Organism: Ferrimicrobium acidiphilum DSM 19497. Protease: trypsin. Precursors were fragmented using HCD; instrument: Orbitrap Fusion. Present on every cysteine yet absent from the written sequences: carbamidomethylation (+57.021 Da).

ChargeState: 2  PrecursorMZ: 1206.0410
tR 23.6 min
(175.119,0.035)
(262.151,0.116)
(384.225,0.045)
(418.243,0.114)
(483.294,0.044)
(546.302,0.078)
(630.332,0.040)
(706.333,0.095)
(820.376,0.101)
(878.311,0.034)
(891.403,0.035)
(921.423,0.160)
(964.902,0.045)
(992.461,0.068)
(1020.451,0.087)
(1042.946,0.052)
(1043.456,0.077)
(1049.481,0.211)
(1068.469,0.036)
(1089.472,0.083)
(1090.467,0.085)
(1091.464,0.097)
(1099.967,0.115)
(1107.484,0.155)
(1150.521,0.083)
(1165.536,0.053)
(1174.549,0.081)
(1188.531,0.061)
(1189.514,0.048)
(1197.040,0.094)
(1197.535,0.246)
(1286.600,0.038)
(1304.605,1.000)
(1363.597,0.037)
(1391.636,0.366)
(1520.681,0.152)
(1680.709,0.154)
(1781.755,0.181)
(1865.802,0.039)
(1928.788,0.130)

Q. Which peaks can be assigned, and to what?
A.
| m/z | ion |
|---|---|
| 175.119 | y1 |
| 262.151 | y2 |
| 384.225 | b4 |
| 418.243 | y4 |
| 483.294 | b5 |
| 546.302 | y6 |
| 630.332 | b6 |
| 706.333 | y7 |
| 820.376 | y8 |
| 891.403 | b8 |
| 921.423 | y9 |
| 964.902 | y19++ |
| 992.461 | y10 |
| 1020.451 | b9 |
| 1042.946 | y21++ |
| 1043.456 | y21++ 13C |
| 1049.481 | y11 |
| 1089.472 | b10-H2O |
| 1090.467 | b10-NH3 |
| 1091.464 | y22-NH3++ |
| 1099.967 | y22++ |
| 1107.484 | b10 |
| 1150.521 | y12 |
| 1197.040 | p-H2O++ |
| 1197.535 | p-NH3++ |
| 1286.600 | y14-H2O |
| 1304.605 | y14 |
| 1391.636 | y15 |
| 1520.681 | y16 |
| 1680.709 | y17 |
| 1781.755 | y18 |
| 1865.802 | b18 |
| 1928.788 | y19 |

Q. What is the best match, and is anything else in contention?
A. LVNGVM[Oxidation]TCESPGTGATNCGAGVSR
Confidence: almost certain, 99%
Alternatives: none found